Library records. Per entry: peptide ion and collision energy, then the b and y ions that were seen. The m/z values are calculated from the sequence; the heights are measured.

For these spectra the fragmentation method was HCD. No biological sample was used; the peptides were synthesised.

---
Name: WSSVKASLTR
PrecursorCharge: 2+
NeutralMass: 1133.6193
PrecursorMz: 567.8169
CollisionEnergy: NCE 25
moz: [175.1190,274.1186,276.1666,338.2110,361.1506,387.7452,389.2507,431.2613,460.2191,474.7773,476.2827,547.3198,588.3140,659.3511,675.4148,746.3832,774.4832,861.5153,948.5472,960.5149]
ab: [14,25,5,13,12,2,5,100,10,86,30,76,7,11,80,3,27,50,24,6]
ann: ["y1","b2","y2","y6++","b3","y7++","y3","y8++","b4","y9++","y4","y5","b5","b6","y6","b7","y7","y8","y9","b9"]

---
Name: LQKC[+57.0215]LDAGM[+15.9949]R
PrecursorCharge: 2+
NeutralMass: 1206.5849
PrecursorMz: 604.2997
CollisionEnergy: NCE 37
moz: [175.1190,242.1499,322.1544,370.2449,379.1758,450.2129,483.7284,517.2439,530.2755,565.2399,643.3596,678.3239,838.3546,886.4451,966.4495]
ab: [44,71,10,7,15,73,44,7,24,39,7,54,100,7,66]
ann: ["y1","b2","y2","b3","y3","y4","y8++","b9++","b4","y5","b5","y6","y7","b8","y8"]

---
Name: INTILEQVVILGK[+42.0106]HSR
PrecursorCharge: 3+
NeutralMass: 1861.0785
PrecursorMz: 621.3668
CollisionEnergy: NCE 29
moz: [175.1190,228.1343,262.1510,285.1613,313.6721,329.1819,370.2141,399.2099,426.7561,442.2660,476.2903,525.8246,555.3501,569.3154,589.8538,626.3369,654.3751,684.3926,710.9172,739.4210,767.4592,812.4512,817.9830,852.5050,875.0045,911.5197,951.5734,1050.6418,1178.7004,1307.7430,1420.8270]
ab: [5,68,15,5,4,48,14,16,11,15,9,6,2,26,19,100,38,7,81,82,28,2,45,85,23,5,77,29,17,12,7]
ann: ["y1","b2","y2","y4++","y5++","b3","y6++","y3","y7++","b4","y8++","y9++","b5","y4","y10++","y5","y11++","b6","y12++","y6","y13++","b7","y14++","y7","y15++","b8","y8","y9","y10","y11","y12"]

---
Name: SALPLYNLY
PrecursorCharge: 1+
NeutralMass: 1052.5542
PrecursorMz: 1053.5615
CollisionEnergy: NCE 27
moz: [159.0764,272.1605,295.1652,369.2133,409.2082,482.2973,572.2715,645.3607,759.4036,782.4083,872.4876,895.4924]
ab: [1,9,8,17,3,19,9,25,21,100,23,15]
ann: ["b2","b3","y2","b4","y3","b5","y4","b6","b7","y6","b8","y7"]

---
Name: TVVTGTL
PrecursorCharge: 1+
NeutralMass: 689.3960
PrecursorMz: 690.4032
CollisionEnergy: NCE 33
moz: [132.1019,201.1234,233.1496,290.1711,300.1918,391.2187,401.2395,458.2609,490.2871]
ab: [4,100,20,8,25,10,11,6,9]
ann: ["y1","b2","y2","y3","b3","y4","b4","b5","y5"]

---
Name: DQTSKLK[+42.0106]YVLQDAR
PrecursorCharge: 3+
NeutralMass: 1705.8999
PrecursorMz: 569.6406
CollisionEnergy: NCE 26
moz: [175.1190,244.0928,245.1244,246.1561,301.6665,345.1405,351.2007,361.1830,422.2322,432.7323,489.2416,503.7638,517.7851,553.2980,602.3256,638.3746,673.3515,681.8906,701.3940,732.4145,843.4570,864.4574,1006.5204,1034.5629,1105.5887,1147.6470,1218.6729]
ab: [3,25,1,8,8,3,3,8,7,1,37,9,3,3,58,7,3,26,20,100,10,24,12,5,7,3,1]
ann: ["y1","b2","y4++","y2","y5++","b3","y6++","y3","b7++","y7++","y4","b8++","y8++","b9++","y5","y10++","b6","y11++","y6","y12++","b7","y7","b8","y8","b9","y9","b10"]

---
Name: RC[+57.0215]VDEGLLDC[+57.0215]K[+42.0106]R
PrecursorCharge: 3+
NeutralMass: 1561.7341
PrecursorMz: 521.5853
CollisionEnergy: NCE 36
moz: [175.1190,253.1312,310.6447,317.1390,330.6421,345.2245,367.1867,416.2075,505.2551,531.2344,620.2820,660.2770,717.2985,733.3661,830.3825,846.4502,903.4717,943.4666]
ab: [16,3,1,2,1,7,3,6,49,35,100,13,92,58,45,3,2,2]
ann: ["y1","y3++","y4++","b2","b5++","y2","y5++","b3","y3","b4","y4","b5","b6","y5","b7","y6","y7","b8"]

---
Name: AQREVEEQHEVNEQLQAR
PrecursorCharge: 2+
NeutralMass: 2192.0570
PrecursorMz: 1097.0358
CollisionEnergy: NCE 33
moz: [175.1190,246.1561,356.2041,374.2146,485.2467,487.2987,615.3573,713.3577,842.4003,853.8901,858.4428,910.4321,957.5112,970.4589,974.4614,1009.9799,1086.5538,1107.5178,1223.6127,1236.5603,1351.6713,1480.7139,1578.7142]
ab: [100,14,20,47,18,20,71,81,98,61,28,66,96,26,62,24,19,20,47,59,59,48,18]
ann: ["y1","y2","b3","y3","b4","y4","y5","b6","b7","b14++","y7","b15++","y8","b8","b16++","b17++","y9","b9","y10","b10","y11","y12","b13"]

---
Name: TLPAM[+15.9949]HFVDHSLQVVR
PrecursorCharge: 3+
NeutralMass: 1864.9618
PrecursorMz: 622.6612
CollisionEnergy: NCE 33
moz: [175.1190,215.1390,274.1874,373.2558,419.7483,477.2618,501.3144,600.3302,614.3984,668.8597,701.4304,742.3774,777.8959,826.4223,838.4894,953.5163,1052.5847,1199.6531,1336.7120]
ab: [47,54,6,11,14,11,21,10,22,38,33,31,22,100,31,24,24,21,11]
ann: ["y1","b2","y2","y3","y7++","y8++","y4","y10++","y5","y11++","y6","y12++","y13++","y14++","y7","y8","y9","y10","y11"]